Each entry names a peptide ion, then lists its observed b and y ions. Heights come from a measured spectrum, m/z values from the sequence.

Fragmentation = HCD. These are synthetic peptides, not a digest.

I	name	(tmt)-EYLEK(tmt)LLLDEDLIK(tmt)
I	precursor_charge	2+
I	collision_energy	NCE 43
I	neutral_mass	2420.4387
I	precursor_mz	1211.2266
m/e	Rel. Int.	annotation
359.213	0.58	b1
376.276	1.00	y1
489.360	0.31	y2
522.276	0.48	b2
602.444	0.45	y3
635.360	0.29	b3
674.418	0.08	b7++
717.471	0.09	y4
730.960	0.03	b8++
764.403	0.37	b4
788.474	0.12	b9++
829.529	0.02	y10++
846.513	0.16	y5
852.995	0.03	b10++
910.508	0.21	b11++
961.540	0.07	y6
1032.124	0.02	y13++
1074.624	0.06	y7
1121.661	0.32	b5
1234.745	0.18	b6
1300.792	0.03	y9
1347.829	0.10	b7
1460.913	0.03	b8
1575.940	0.05	b9

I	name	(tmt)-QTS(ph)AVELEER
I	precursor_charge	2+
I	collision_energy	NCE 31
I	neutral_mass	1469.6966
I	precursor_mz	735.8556
m/e	Rel. Int.	annotation
175.119	0.86	y1
304.162	1.00	y2
358.229	0.51	b1
433.204	0.08	y3
459.276	0.16	b2
546.288	0.38	y4
675.331	0.14	y5
774.399	0.08	y6
796.380	0.10	b5
845.436	0.40	y7
925.423	0.11	b6

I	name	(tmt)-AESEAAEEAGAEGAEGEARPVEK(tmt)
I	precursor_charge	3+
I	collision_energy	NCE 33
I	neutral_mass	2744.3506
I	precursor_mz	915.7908
m/e	Rel. Int.	annotation
301.207	0.21	b1
376.276	0.25	y1
429.274	0.06	y5++
430.250	0.36	b2
464.793	1.00	y6++
505.318	0.07	y2
517.282	0.11	b3
557.825	0.84	y8++
646.325	0.40	b4
657.864	0.06	y10++
686.375	0.94	y11++
701.440	0.56	y4
717.362	0.36	b5
750.896	0.08	y12++
786.415	0.13	y13++
788.399	0.29	b6
814.926	0.32	y14++
850.444	0.73	y15++
917.441	0.38	b7
928.578	0.07	y6
979.487	0.28	y17++
1015.005	0.26	y18++
1022.966	0.33	b19++
1046.484	0.32	b8
1050.524	0.35	y19++
1114.642	0.08	y8
1115.045	0.12	y20++
1117.521	0.15	b9
1158.561	0.35	y21++
1174.542	0.09	b10
1185.548	0.12	b22++
1223.083	0.16	y22++
1245.580	0.08	b11
1371.743	0.05	y11
1374.622	0.10	b12

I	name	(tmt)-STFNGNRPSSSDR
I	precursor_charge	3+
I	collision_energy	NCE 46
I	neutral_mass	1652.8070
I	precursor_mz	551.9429
m/e	Rel. Int.	annotation
175.119	1.00	y1
290.146	0.06	y2
317.202	0.17	b1
324.651	0.02	y6++
377.178	0.05	y3
402.702	0.02	y7++
418.250	0.53	b2
464.210	0.14	y4
488.234	0.02	y9++
503.767	0.06	b7++
545.255	0.03	y10++
551.242	0.31	y5
565.318	0.33	b3
595.809	0.01	b9++
618.789	0.03	y11++
639.325	0.02	b10++
648.295	0.92	y6
669.313	0.07	y12++
679.361	0.21	b4
736.383	0.16	b5
740.355	0.09	b12++
850.426	0.15	b6

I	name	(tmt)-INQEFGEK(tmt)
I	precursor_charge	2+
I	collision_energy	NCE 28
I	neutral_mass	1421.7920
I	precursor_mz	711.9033
m/e	Rel. Int.	annotation
343.254	1.00	b1
376.276	0.75	y1
457.297	0.37	b2
505.318	0.09	y2
562.340	0.42	y3
585.356	0.30	b3
709.408	0.70	y4
714.398	0.55	b4
838.451	0.35	y5
861.467	0.23	b5
918.488	0.08	b6
966.509	0.16	y6
1047.531	0.25	b7
1080.552	0.67	y7

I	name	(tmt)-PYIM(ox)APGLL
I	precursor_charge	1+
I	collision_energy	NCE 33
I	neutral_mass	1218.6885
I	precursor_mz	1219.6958
m/e	Rel. Int.	annotation
399.260	0.17	y4
490.286	0.72	b2
603.370	1.00	b3
730.417	0.07	y7
750.406	0.66	b4
821.443	0.49	b5
975.517	0.31	b7
1088.601	0.31	b8

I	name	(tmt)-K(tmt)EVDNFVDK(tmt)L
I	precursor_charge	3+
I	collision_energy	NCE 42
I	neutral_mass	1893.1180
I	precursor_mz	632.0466
m/e	Rel. Int.	annotation
294.218	0.06	b1++
358.739	0.42	b2++
408.273	0.09	b3++
465.787	1.00	b4++
489.360	0.58	y2
522.808	0.54	b5++
587.428	0.04	b1
596.342	0.25	b6++
604.387	0.34	y3
645.877	0.07	b7++
703.390	0.15	b8++
716.471	0.06	b2
815.539	0.01	b3
850.524	0.06	y5
930.566	0.10	b4
964.567	0.12	y6
1044.609	0.10	b5
1079.593	0.05	y7
1178.662	0.02	y8
1191.677	0.04	b6
1307.704	0.02	y9
1405.773	0.04	b8